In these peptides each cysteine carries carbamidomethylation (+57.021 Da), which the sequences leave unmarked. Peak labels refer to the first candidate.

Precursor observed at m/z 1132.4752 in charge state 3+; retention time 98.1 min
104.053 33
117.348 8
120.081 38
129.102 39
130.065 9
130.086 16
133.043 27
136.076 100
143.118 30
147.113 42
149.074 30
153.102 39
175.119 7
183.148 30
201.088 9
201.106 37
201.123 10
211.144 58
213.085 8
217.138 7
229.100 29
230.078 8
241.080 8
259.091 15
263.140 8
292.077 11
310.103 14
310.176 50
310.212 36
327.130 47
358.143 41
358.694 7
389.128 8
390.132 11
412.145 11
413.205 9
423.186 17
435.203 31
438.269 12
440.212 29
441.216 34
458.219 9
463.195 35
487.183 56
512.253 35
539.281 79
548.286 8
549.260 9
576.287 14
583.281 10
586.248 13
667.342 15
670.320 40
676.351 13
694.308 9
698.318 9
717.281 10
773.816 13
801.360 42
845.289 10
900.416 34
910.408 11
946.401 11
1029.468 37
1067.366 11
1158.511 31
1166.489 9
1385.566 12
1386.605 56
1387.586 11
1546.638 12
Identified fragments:
* 104.053 = immonium M
* 129.102 = y1-H2O
* 130.086 = y1-NH3
* 133.043 = immonium C(cam)
* 136.076 = immonium Y
* 147.113 = y1
* 183.148 = int. PL-CO
* 201.106 = int. PM-CO
* 211.144 = int. PL
* 213.085 = int. DP
* 229.100 = int. PM
* 230.078 = b2
* 241.080 = int. EE-H2O
* 259.091 = int. EE
* 292.077 = int. MC
* 310.103 = b3-NH3
* 310.176 = y2
* 310.212 = int. PLV
* 327.130 = b3
* 358.143 = int. PME
* 389.128 = int. MCP
* 390.132 = int. MEE
* 423.186 = b4-NH3
* 438.269 = int. PLVQ
* 440.212 = b4
* 441.216 = y3
* 487.183 = int. PMEE
* 512.253 = y4
* 539.281 = b5
* 583.281 = y5
* 586.248 = int. PMEEV
* 667.342 = b6
* 670.320 = y6
* 773.816 = y13²⁺
* 801.360 = y7
* 900.416 = y8
* 1029.468 = y9
* 1158.511 = y10
* 1385.566 = b12
* 1386.605 = y12
* 1546.638 = y13
Candidate sequences:
#1 NDPLVQENGCEEYGIMCPMEEVMSAAMYK (confidence 99%)
Modifications: only the fixed ones; Formula: C141H219N35O50S6; Calculated monoisotopic mass: 3394.3994 Da; Precursor error: +1.3 ppm; Share of listed intensity explained: 74%; From protein: Oxidation resistance protein 1 (OXR1, Q8N573); Protein's organism: Homo sapiens; Precursor neutral mass: 3394.404 Da; Stretches of unproven order: N1-D2, E7-E12, Y13-M16, P18-M19

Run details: Sample from Homo sapiens. Sample details: strain: SW480; material: cells; health: colon carcinoma; treatment: KP1339; extract: cytoplasmic fraction; method: Q Exactive shotgun proteomics. Proteolysis was carried out with trypsin. Peptide fragmentation: HCD.